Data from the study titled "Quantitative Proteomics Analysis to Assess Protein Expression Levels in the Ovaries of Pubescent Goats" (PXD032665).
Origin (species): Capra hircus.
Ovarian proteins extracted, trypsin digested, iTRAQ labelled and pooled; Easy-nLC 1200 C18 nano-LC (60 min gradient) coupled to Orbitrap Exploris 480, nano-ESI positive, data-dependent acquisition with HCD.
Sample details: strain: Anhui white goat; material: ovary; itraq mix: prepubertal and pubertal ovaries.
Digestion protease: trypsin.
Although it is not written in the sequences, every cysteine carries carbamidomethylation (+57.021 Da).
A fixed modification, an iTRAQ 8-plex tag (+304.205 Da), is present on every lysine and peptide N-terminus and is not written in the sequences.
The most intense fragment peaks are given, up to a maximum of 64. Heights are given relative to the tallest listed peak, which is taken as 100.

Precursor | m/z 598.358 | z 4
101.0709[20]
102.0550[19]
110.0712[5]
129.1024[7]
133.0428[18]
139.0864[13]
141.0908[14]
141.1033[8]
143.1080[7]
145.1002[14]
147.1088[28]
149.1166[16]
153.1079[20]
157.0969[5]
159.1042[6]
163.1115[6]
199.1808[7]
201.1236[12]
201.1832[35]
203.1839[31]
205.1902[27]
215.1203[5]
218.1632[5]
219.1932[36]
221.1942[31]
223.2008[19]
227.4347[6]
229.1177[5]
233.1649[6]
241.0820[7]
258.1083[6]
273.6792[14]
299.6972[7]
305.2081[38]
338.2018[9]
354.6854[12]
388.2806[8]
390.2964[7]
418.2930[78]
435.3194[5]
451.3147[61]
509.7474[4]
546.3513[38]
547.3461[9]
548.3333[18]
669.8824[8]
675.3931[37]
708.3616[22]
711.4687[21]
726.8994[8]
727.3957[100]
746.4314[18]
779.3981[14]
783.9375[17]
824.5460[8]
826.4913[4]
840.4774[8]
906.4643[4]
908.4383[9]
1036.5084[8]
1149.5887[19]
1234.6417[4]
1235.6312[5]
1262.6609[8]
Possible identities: {"LQEACKDILLFK": 0.99}
Modifications: only the fixed ones; Chemical formula: C88[13C]21H184N25[15N]3O28S; Intensity explained: 51%; Bond coverage: 11 of 11; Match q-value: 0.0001; Observed mass: 2389.403 Da
Labelled peaks:
y1 451.31
y2^2 299.70
y3 711.47
y4 824.55
b1 418.29
b2 546.35
b3 675.39
b4 746.43
b5 906.46
b6^2 669.88
b7^2 727.40
b8^2 783.94
b9^2 840.48
a1 390.30
int(CKD) 708.36
int(ACKD) 779.40
imm Q 101.07
imm E 102.06
imm C(cam) 133.04
intact tag 305.21